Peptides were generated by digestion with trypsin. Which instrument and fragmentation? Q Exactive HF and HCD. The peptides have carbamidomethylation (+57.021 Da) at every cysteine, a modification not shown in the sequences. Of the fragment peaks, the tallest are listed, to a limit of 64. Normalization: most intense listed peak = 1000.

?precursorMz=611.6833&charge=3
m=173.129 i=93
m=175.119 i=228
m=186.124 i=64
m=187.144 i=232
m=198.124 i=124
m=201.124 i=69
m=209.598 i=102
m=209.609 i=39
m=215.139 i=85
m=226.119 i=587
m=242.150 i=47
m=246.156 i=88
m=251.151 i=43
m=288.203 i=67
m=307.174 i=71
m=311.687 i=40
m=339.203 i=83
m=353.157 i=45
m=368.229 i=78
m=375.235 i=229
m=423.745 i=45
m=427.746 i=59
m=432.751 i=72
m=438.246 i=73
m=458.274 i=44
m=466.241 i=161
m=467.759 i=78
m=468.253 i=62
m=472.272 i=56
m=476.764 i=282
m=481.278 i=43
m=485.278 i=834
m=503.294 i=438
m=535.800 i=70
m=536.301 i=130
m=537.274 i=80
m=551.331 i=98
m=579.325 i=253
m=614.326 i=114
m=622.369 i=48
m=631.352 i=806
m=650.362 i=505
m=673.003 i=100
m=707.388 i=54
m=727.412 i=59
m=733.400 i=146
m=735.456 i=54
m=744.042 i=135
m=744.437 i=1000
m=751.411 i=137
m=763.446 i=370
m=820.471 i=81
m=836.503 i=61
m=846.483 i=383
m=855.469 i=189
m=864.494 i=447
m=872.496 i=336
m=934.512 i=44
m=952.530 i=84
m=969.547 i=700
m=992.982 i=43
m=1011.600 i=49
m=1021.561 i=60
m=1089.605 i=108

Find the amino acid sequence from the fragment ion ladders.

Converting the precursor at m/z 611.6833 (3+) to neutral mass gives 1832.028 Da.

Reading from the C-terminal end, the y series starts at water plus a proton (19.018):
y1 175.119: +156.101 = R
y2 288.203: +113.084 = L/I
y3 375.235: +87.032 = S
y4 503.294: +128.059 = Q
y5 631.352: +128.058 = Q
y6 744.437: +113.085 = L/I
y7 872.496: +128.059 = Q
y8 969.547: +97.051 = P
Delta (MH+ - last y): 863.49 = an unread stretch

For the b series, read from the N-terminus and start from a proton (1.007):
b2 201.124: +200.117 = tentatively L/I + S, or T + V, order unknown
b4 466.241: +265.117 = tentatively H + Q, order unknown
b5 579.325: +113.084 = L/I
b6 650.362: +71.037 = A
b7 763.446: +113.084 = L/I
b8 864.494: +101.048 = T
b10 1089.605: +225.111 = tentatively P + Q, order unknown

Together the steps give [200.117 Da][265.117 Da]LALTPQLQQSLR, with each open stretch written as its mass. Read L as L or I.

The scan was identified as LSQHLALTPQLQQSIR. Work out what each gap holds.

LS accounts for the 200.117 gap (calc. 200.116).
QH accounts for the 265.117 gap (calc. 265.117).
The peptide's calculated mass is 1832.027 Da.

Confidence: 99%
Annotation:
a2: 173.129
y1: 175.119
internal-LT-CO: 187.144
internal-PQ-CO: 198.124
b2: 201.124
internal-LT: 215.139
internal-PQ: 226.119
internal-QL: 242.150
internal-HL: 251.151
y2: 288.203
y5-H2O++: 307.174
internal-PQL: 339.203
internal-SQH: 353.157
y3: 375.235
b8-H2O++: 423.745
y7-H2O++: 427.746
b8++: 432.751
a4: 438.246
b4: 466.241
b9-H2O++: 472.272
y8-NH3++: 476.764
b9++: 481.278
y8++: 485.278
y4: 503.294
y9++: 535.800
b10-H2O++: 536.301
a5: 551.331
b5: 579.325
y5-NH3: 614.326
a6: 622.369
y5: 631.352
b6: 650.362
y6-NH3: 727.412
a7: 735.456
y6: 744.437
b7: 763.446
a8: 836.503
b8-H2O: 846.483
y7-NH3: 855.469
b8: 864.494
y7: 872.496
y8-NH3: 952.530
y8: 969.547
b10: 1089.605